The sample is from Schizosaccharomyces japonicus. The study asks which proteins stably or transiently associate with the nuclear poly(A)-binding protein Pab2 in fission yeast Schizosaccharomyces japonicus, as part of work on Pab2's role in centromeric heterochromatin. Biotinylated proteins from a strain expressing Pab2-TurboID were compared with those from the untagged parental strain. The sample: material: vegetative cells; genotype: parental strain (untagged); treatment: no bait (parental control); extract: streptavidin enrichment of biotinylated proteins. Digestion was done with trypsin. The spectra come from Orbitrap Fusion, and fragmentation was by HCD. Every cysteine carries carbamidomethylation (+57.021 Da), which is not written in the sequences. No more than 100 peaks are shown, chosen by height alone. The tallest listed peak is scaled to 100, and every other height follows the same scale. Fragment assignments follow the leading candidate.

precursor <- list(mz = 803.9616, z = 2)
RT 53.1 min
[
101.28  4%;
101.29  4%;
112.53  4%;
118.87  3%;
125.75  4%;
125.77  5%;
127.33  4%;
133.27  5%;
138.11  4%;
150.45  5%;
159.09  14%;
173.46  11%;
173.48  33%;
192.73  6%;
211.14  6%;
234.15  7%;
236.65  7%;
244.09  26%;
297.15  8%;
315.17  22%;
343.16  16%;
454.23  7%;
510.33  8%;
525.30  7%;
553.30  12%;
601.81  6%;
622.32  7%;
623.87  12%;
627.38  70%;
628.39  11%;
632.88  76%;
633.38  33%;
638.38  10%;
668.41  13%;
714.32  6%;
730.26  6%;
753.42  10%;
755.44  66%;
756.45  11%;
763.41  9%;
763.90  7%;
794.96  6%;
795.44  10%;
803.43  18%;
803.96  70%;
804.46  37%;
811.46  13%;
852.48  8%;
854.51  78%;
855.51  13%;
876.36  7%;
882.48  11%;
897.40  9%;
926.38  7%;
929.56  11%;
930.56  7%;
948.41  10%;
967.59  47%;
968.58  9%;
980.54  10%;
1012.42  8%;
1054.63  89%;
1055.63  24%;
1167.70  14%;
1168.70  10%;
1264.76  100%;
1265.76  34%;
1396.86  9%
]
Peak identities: 627.38 y5+; 755.44 y6+ +Q; 854.51 y7+ +V; 967.59 y8+ +L; 1054.63 y9+ +S; 1167.70 y10+ +L; 1264.76 y11+ +P; 632.88 y11++; 668.41 y12++ +A; 343.16 b4+; 553.30 b6+ +PL; 753.42 b8+ +SL; 852.48 b9+ +V; 980.54 b10+ +Q; 623.87 y11-H2O++; 622.32 b7-H2O+; 315.17 a4+; 525.30 a6+; 794.96 precursor-H2O++; 803.96 precursor++; 244.09 int(N[+0.9840]GA); 454.23 int(VQPE); 510.33 int(PLSLV); 628.39 y5+ 13C; 633.38 y11++ 13C; 756.45 y6+ 13C; 804.46 precursor++ 13C; 855.51 y7+ 13C; 1055.63 y9+ 13C; 1168.70 y10+ 13C; 1265.76 y11+ 13C
Ranked matches:
1. VN[+0.9840]GAPLSLVQPEILR (firm)
Elemental formula: C72H123N19O22; Cleavages seen: 8 of 14; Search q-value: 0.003; Observed mass: 1605.909 Da; Order not shown by the fragments: V1-G3, P11-R15